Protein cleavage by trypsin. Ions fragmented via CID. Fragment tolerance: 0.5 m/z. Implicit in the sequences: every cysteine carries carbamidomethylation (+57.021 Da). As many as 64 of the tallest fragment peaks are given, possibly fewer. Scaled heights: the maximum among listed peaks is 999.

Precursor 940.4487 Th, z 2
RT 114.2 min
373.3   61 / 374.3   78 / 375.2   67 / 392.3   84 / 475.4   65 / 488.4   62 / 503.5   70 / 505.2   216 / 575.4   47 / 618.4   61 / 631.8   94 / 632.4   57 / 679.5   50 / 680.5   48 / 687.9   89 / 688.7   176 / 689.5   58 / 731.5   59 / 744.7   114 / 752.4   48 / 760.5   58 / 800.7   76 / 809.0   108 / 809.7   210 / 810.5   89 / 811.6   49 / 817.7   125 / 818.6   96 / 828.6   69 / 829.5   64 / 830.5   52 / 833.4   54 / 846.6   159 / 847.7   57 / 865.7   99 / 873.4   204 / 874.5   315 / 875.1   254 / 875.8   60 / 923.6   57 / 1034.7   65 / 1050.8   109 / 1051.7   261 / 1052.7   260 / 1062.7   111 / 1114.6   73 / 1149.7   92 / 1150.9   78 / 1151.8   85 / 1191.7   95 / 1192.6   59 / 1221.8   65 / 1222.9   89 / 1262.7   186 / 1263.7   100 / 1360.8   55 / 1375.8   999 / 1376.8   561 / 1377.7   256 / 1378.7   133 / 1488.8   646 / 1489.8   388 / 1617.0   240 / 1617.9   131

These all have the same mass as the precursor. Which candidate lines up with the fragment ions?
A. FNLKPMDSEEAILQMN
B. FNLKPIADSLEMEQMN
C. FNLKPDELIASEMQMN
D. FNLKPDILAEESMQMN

Answer: A (FNLKPMDSEEAILQMN).

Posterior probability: 99%
Peaks accounted for: y(3) 392.3, y(5) 618.4, y(6) 689.5, y(10) 1149.7, y(12) 1377.7, b(4) 503.5, b(6) 731.5, b(7) 846.6, b(9) 1062.7, b(10) 1191.7, b(11) 1262.7, b(12) 1375.8, b(12)^2+ 688.7, b(13) 1488.8, b(14) 1617.0, b(14)^2+ 809.0, b(15)^2+ 874.5, y(3)-H2O 374.3, y(4)-NH3 488.4, y(12)-NH3 1360.8, b(7)-H2O 828.6, a(4) 475.4, y(7) or a(7) 818.6, b(7) 13C 847.7, y(10) 13C 1150.9, b(10) 13C 1192.6, b(11) 13C 1263.7, b(12) 13C 1376.8, y(12) 13C 1378.7, b(13) 13C 1489.8, b(14) 13C 1617.9